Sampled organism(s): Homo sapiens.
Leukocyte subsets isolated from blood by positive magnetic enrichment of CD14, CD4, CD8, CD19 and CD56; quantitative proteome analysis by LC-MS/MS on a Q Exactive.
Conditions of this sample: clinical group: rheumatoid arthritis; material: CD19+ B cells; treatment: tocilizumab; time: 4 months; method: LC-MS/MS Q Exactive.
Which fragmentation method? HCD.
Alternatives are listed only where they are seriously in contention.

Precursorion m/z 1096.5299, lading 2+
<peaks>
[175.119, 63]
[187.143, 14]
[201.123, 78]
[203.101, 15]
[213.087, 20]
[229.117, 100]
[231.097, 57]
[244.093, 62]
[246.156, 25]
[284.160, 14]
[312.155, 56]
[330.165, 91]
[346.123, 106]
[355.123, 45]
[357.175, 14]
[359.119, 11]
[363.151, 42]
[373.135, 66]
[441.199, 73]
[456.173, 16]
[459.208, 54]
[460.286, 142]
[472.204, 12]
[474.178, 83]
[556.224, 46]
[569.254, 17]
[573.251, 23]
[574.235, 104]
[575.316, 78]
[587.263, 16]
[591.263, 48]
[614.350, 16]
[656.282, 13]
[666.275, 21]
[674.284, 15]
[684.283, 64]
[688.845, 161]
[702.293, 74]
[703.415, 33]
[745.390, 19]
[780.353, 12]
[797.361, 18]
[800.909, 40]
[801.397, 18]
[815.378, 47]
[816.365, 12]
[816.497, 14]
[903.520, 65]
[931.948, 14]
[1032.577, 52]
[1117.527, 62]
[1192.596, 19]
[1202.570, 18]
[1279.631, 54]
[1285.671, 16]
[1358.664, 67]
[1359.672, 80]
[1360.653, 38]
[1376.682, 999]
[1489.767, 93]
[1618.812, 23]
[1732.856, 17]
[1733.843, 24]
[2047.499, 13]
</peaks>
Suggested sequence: DLTEDQLPSC(+57.02)ESLKDTIAR via the M+1 peak
Confidence: 90%
Modified residues: carbamidomethylation on C10
Theoretical neutral mass: 2190.0474 Da
Protein match: Phosphoglycerate mutase 1 (PGAM1, P18669)
Residues whose order the peaks leave open: D1-L2, T16-I17
Fragment ions: 175.119 (y1) | 201.123 (a2) | 203.101 (TE-CO internal) | 213.087 (TE-H2O internal) | 229.117 (b2) | 231.097 (TE internal) | 244.093 (DQ internal) | 246.156 (y2) | 312.155 (b3-H2O) | 330.165 (b3) | 346.123 (TED internal) | 355.123 (EDQ-H2O internal) | 357.175 (DQL internal) | 373.135 (EDQ internal) | 441.199 (b4-H2O) | 459.208 (b4) | 460.286 (y4) | 556.224 (b5-H2O) | 574.235 (b5) | 575.316 (y5) | 674.284 (PSC(+57.02)ESL internal) | 684.283 (b6-H2O) | 688.845 (y12++) | 702.293 (b6) | 703.415 (y6) | 745.390 (y13++) | 797.361 (b7-H2O) | 800.909 (y14-NH3++) | 815.378 (b7) | 816.497 (y7) | 903.520 (y8) | 1032.577 (y9) | 1192.596 (y10) | 1279.631 (y11) | 1358.664 (y12-H2O) | 1359.672 (y12-H2O iso1) | 1376.682 (y12) | 1489.767 (y13) | 1732.856 (y15)